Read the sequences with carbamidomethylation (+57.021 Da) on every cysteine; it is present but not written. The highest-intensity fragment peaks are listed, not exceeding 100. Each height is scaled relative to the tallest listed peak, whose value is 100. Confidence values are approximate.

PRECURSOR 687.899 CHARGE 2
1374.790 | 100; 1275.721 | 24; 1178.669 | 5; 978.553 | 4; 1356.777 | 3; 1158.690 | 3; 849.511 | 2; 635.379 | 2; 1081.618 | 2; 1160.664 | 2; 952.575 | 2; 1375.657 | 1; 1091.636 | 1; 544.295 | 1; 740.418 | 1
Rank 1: VPSLEK[hydroxyisobutyryl]VLEFK
Confidence in the match: 0.90
PTMs: hydroxyisobutyrylation on K6; Calculated mass: 1373.7806 Da; Matched intensity: 95%; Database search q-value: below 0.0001; Taxon: Mus musculus; Measured neutral mass: 1373.783 Da
Labelled peaks:
y(5): 635.379
b(6): 740.418
y(6): 849.511
b(8): 952.575
y(7): 978.553
b(9): 1081.618
y(8): 1091.636
y(9)-18: 1160.664
y(9): 1178.669
y(10): 1275.721
prec: 1374.790

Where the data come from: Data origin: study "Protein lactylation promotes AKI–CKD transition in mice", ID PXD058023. Sample source (organism): Mus musculus. Conditions of this sample: material: kidney. Protease used: trypsin. Recorded on timsTOF Pro. Where isotope peaks gave a fragment's charge, it was converted to its singly charged m/z.